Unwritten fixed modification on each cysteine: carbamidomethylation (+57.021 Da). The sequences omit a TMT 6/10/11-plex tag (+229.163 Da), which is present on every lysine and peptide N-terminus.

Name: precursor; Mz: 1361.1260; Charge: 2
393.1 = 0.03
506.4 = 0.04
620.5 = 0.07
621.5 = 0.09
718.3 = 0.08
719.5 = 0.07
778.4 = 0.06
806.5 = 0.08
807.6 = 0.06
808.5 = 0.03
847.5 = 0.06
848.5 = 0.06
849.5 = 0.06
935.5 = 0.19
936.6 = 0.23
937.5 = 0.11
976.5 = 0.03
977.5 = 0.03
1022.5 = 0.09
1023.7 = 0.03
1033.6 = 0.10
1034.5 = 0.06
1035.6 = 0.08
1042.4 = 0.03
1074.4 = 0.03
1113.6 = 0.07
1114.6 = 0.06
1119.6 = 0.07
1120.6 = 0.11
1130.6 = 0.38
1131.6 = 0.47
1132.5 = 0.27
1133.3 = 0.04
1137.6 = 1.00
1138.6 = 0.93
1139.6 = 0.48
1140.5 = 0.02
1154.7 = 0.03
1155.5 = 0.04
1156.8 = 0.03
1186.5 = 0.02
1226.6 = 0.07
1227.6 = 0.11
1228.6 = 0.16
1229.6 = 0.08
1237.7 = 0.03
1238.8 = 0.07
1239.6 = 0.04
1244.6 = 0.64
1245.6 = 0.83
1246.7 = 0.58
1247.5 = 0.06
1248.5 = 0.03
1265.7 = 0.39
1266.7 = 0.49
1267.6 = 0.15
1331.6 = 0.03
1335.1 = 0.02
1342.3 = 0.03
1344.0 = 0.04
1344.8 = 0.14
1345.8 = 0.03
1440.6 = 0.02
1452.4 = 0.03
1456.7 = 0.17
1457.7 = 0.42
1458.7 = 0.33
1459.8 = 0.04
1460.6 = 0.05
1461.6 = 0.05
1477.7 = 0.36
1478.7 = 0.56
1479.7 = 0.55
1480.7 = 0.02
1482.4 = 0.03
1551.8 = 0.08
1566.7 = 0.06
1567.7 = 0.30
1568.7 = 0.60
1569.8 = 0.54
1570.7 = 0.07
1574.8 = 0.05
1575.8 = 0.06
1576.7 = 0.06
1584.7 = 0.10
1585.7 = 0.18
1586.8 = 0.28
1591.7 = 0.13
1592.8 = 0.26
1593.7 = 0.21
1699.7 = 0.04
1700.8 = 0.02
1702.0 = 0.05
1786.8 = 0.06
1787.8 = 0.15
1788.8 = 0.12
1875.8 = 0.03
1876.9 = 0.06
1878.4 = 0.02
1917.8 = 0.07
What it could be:
- YLNWESDQPDNPGEENCGVIR: 0.99
PTMs: only the fixed ones
Molecular formula: C113[13C]4H174N31[15N]O41S
Bond coverage: 13 of 20
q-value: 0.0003
Source protein: C-type mannose receptor 2 (Mrc2, Q64449)
Residues: 318-338
Organism: Mus musculus
Precursor neutral mass: 2720.237 Da
Order not fixed by the main ion series: Y1-L2, P9-D10, N16-R21
Assignments:
506.4: b2
620.5: b3
718.3: y6
778.4: a4
806.5: b4
847.5: y7
935.5: b5
976.5: y8
977.5: y8 13C
1022.5: b6
1023.7: b6 13C
1033.6: y9
1034.5: y9 13C
1113.6: y10-NH3
1114.6: y10-NH3 13C
1119.6: b7-H2O
1120.6: b7-NH3
1130.6: y10
1137.6: b7
1226.6: y11-H2O
1227.6: y11-NH3
1237.7: a8
1244.6: y11
1265.7: b8
1344.8: b9-H2O
1456.7: y13
1460.6: b10-NH3
1461.6: b10-NH3 13C
1477.7: b10
1566.7: y14-H2O
1567.7: y14-NH3
1574.8: b11-NH3
1584.7: y14
1591.7: b11
1699.7: y15
1700.8: y15 13C
1786.8: y16

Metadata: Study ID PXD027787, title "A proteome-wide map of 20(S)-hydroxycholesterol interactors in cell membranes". Material from Mus musculus was analysed. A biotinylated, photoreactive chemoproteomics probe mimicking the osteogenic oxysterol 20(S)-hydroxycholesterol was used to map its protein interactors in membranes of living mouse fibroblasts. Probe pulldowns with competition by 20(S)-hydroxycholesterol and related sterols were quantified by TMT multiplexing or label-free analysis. The sample: strain: NIH3T3; material: cell lysate; extract: biotinylated 20(S)-hydroxycholesterol probe pulldown; method: TMT6plex labelling, real-time search. The proteins had been digested by trypsin. Note that fragmentation was by CID. Fragments were measured at unit resolution, so match them within 0.5 m/z.